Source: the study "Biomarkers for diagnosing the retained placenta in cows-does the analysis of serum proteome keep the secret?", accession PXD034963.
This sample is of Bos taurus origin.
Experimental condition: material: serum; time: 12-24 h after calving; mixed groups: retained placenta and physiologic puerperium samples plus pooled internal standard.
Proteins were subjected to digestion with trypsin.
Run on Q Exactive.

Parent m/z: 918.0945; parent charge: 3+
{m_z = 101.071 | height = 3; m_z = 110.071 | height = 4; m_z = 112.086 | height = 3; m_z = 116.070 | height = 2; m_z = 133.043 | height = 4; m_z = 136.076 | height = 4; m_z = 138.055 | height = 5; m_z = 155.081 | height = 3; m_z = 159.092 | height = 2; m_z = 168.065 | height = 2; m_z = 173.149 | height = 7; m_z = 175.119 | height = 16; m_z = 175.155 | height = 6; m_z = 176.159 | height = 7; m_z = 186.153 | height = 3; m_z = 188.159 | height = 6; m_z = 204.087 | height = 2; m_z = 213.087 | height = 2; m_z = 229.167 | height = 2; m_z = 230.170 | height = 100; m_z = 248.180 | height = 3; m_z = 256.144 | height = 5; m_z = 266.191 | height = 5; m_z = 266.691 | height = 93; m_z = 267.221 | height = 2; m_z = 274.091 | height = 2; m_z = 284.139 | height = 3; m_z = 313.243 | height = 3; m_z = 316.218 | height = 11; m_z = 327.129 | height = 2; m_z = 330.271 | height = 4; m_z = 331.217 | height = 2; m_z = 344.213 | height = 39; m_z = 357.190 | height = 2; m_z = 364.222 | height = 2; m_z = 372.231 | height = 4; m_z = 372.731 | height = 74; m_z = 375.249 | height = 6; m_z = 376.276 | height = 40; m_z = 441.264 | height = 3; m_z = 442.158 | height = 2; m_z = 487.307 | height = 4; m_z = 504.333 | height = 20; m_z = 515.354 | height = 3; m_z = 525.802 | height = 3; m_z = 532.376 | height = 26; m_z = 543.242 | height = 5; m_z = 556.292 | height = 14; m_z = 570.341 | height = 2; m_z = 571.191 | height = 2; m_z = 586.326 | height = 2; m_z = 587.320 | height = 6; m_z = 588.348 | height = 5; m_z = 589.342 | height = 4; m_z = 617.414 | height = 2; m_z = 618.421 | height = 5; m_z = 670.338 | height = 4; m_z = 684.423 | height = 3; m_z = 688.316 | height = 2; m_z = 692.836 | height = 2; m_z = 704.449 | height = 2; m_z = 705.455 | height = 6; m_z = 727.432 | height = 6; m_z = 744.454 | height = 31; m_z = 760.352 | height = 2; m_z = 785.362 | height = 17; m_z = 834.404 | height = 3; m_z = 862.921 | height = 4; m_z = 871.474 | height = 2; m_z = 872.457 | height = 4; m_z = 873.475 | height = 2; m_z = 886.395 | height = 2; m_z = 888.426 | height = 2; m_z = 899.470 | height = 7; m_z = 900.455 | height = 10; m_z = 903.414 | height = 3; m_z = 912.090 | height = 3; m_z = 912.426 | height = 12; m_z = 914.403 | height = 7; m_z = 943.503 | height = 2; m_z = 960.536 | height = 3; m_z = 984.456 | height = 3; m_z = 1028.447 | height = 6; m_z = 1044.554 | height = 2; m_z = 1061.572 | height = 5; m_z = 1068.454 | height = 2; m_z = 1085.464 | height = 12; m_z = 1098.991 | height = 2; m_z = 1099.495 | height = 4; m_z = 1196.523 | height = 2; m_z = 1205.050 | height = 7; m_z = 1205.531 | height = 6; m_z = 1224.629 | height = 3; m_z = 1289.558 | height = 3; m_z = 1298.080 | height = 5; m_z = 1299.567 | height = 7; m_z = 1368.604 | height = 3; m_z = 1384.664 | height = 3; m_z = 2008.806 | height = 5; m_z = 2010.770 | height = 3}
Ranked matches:
1. [TMT6plex]-NPDNDENGPWC[Carbamidomethyl]YTTDPDK[TMT6plex]R (very strong, 99%)
Modifications: a TMT 6/10/11-plex tag on the N-terminus, carbamidomethylation on C11 and a TMT 6/10/11-plex tag on K18
Formula: C111[13C]8H176N30[15N]2O41S
Precursor mass error: +0.6 ppm
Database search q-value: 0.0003
Source protein: Plasminogen (PLG, P06868)
Species: Bos taurus
Residues the ladder does not order: P9-W10, T14-D15, P16-D17
Annotated peaks:
112.086	imm(R-NH3)
133.043	imm(C(cam))
136.076	imm(Y)
155.081	internal GP
159.092	imm(W)
175.119	y1
213.087	internal PD
230.170	intact tag
256.144	internal PW-CO
266.691	y2 2+
284.139	internal PW
316.218	a1
327.129	internal PDN
344.213	b1
364.222	y4-NH3 2+
372.731	y4 2+
441.264	b2
442.158	internal PDND
515.354	y2-NH3
532.376	y2
556.292	b3
570.341	internal PDK[TMT6plex]
670.338	b4
692.836	y9 2+
727.432	y4-NH3
744.454	y4
785.362	b5
834.404	y11 2+
862.921	y12 2+
912.090	parent-H2O 3+
914.403	b6
943.503	y6-NH3
960.536	y6
984.456	y14 2+
1028.447	b7
1044.554	y7-NH3
1061.572	y7
1085.464	b8
1098.991	y16 2+
1099.495	y16 2+ isotope
1196.523	y18-NH3 2+
1224.629	y8
1368.604	b10
1384.664	y9
2008.806	b15